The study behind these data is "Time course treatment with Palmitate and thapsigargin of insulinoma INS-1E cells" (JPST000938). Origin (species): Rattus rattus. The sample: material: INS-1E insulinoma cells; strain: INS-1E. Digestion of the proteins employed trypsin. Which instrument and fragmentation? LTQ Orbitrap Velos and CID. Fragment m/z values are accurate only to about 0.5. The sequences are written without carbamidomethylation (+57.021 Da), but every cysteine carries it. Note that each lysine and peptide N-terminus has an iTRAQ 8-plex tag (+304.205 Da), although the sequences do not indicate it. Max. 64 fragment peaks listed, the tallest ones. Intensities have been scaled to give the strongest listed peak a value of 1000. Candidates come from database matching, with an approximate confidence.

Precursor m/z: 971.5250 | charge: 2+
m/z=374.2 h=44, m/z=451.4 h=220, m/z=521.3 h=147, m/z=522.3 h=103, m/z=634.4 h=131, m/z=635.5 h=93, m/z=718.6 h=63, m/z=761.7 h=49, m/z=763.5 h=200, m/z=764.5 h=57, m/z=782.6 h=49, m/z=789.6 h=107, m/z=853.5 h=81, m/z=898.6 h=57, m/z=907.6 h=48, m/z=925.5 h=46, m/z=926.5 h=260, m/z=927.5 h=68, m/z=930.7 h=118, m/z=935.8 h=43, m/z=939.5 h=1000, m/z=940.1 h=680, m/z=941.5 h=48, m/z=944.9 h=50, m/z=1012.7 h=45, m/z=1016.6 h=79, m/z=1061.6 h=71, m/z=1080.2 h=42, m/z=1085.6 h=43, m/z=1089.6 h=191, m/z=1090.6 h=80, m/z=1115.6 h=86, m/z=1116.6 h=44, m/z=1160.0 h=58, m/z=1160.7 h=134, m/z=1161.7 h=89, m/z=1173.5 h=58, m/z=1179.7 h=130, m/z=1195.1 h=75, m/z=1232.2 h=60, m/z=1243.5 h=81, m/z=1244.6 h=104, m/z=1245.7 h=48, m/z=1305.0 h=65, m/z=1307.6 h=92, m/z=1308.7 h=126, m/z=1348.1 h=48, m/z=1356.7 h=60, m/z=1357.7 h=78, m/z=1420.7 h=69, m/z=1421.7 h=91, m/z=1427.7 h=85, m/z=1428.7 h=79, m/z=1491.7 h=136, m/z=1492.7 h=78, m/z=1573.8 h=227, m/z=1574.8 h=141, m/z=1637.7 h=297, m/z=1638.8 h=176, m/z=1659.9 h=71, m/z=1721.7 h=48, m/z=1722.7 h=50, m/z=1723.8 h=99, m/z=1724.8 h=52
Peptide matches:
* SEIEYYAM(+15.99)LAK, 0.99
Modifications: oxidation on M8 | Elemental formula: C74[13C]14H140N18[15N]2O26S | Calculated monoisotopic mass: 1941.0379 Da | Error: -1.2 ppm | Share of listed intensity explained: 37% | Bond coverage: 9 of 10
Fragment assignments: 451.4 [y1], 521.3 [b2], 522.3 [y2], 634.4 [b3], 635.5 [y3], 763.5 [b4], 782.6 [y4], 853.5 [y5], 898.6 [a5], 926.5 [b5], 927.5 [b5 13C], 1016.6 [y6], 1061.6 [a6], 1089.6 [b6], 1090.6 [b6 13C], 1160.7 [b7], 1161.7 [b7 13C], 1179.7 [y7], 1307.6 [b8], 1308.7 [y8], 1420.7 [b9], 1421.7 [y9], 1491.7 [b10], 1492.7 [b10 13C]